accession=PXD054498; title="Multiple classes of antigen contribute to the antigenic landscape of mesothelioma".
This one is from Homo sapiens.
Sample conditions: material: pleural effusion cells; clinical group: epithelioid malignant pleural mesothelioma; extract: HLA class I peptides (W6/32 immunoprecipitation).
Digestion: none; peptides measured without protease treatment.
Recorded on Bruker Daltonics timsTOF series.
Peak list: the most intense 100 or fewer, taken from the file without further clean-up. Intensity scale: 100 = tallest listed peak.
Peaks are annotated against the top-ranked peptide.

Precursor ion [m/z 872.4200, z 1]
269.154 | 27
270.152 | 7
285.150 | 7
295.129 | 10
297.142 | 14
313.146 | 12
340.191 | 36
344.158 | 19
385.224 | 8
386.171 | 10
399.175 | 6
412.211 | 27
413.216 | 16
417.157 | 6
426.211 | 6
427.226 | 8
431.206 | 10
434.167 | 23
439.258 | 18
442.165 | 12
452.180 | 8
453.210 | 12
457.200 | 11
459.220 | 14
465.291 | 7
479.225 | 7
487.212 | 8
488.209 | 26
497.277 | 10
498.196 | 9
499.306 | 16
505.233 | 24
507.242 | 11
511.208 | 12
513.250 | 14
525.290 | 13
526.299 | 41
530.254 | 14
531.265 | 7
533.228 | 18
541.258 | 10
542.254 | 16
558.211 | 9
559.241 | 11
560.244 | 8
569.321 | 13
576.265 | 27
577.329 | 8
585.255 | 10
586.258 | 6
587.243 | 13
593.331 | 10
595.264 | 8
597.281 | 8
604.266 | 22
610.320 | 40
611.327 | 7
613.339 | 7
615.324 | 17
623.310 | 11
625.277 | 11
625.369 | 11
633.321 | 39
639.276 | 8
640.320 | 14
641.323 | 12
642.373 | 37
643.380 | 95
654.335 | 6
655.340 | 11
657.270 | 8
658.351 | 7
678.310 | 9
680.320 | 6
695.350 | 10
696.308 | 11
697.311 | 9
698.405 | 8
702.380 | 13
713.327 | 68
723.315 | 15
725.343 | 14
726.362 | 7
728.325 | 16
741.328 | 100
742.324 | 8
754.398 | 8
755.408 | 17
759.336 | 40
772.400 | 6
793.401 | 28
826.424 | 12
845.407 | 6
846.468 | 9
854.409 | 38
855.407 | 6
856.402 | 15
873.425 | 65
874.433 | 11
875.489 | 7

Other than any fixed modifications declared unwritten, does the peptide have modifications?
No modification to report.

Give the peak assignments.
y2+ = 269.154; internal-NVA = 285.150; y3+ = 340.191; b4+ = 434.167; y4+ = 439.258; a5+ = 505.233; b5+ = 533.228; a6+ = 576.265; b6-NH3+ = 587.243; b6+ = 604.266; y6+ = 610.320; y6+ 13C = 611.327; a7+ = 713.327; b7-H2O+ = 723.315; y7+ = 725.343; b7+ = 741.328; b7+ 13C = 742.324; parent-H2O+ = 854.409; parent-H2O+ 13C = 855.407

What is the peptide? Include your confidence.
1) FDGNVAHI	99%

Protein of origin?
Utrophin (UTRN, P46939), residues 1657 to 1664.